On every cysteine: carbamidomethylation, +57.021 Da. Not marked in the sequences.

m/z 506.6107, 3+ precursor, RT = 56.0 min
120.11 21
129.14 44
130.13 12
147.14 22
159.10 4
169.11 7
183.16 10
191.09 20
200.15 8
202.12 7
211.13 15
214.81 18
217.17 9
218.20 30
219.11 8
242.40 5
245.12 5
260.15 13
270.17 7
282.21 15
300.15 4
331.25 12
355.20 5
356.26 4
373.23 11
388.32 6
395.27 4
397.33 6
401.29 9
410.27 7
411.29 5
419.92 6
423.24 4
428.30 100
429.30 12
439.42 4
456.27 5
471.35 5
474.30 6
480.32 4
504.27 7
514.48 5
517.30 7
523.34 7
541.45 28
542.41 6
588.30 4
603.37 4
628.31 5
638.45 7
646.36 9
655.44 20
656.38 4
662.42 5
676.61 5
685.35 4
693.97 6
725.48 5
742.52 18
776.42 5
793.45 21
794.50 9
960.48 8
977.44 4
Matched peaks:
y1 +K: 147.14
y2 +A: 218.20
y3 +L: 331.25
y4 +P: 428.30
y4++: 214.81
y5 +L: 541.45
y6 +N: 655.44
y7 +S: 742.52
y13++: 693.97
b2 +MK: 260.15
b3 +L: 373.23
b4 +M: 504.27
b6 +TG: 662.42
b7 +N: 776.42
b9 +SN: 977.44
y1-H2O: 129.14
y2-H2O: 200.15
y4-H2O: 410.27
y5-H2O: 523.34
y6-NH3: 638.45
y7-NH3: 725.48
b3-H2O: 355.20
b5-NH3: 588.30
b9-NH3: 960.48
y4 isotope: 429.30
y5 isotope: 542.41
y6 isotope: 656.38
Sequence: MKLMTGNSNLPLAK (confident, 99%)
Calculated mass: 1516.8106 Da
Share of listed intensity explained: 59%
Bond coverage: 12 of 13
Order not shown by the fragments: T5-G6

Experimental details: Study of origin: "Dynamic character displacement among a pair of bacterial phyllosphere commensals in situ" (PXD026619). Organisms in this study: Rhizobium sp. Leaf68 and Sphingomonas sp. Leaf257. For digestion, trypsin was used. MS instrument: Orbitrap Fusion | fragmentation: HCD. Expect fragment mass errors of up to 0.5 m/z.